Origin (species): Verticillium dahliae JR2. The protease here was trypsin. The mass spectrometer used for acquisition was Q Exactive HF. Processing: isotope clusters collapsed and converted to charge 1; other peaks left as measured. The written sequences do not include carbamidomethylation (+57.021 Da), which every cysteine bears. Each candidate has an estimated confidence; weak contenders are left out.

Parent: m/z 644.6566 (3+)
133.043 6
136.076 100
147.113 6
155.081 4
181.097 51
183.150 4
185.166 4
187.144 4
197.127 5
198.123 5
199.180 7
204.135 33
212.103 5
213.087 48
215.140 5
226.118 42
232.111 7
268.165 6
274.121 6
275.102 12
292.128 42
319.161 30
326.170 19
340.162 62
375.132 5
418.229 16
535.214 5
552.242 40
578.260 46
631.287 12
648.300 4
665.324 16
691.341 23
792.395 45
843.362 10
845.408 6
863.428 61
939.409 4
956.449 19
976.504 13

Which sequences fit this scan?
YQPQNPDLIATLCVDGK (secure)

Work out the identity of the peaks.
147.113  y1 +K
204.135  y2 +G
319.161  y3 +D
418.229  y4 +V
578.260  y5 +C
691.341  y6 +L
792.395  y7 +T
863.428  y8 +A
976.504  y9 +I
292.128  b2 +YQ
631.287  b5 +PQN
843.362  b7 +PD
956.449  b8 +L
845.408  y8-H2O
274.121  b2-H2O
275.102  b2-NH3
939.409  b8-NH3
187.144  int TL-CO
197.127  int TL-H2O
198.123  int QP-CO
212.103  int NP
213.087  int PD
215.140  int TL
226.118  int QP
326.170  int PDL
340.162  int PQN
375.132  int CVD
552.242  int PQNPD
665.324  int PQNPDL
133.043  immonium C(cam)
136.076  immonium Y

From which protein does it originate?
Histone-binding protein RBBP4-like N-terminal domain-containing protein (BJF96_g1391, A0AA45APW8), residues 146 to 162 (shared; other genes: 1).

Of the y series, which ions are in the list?
y1, y2, y3, y4, y5, y6, y7, y8 and y9.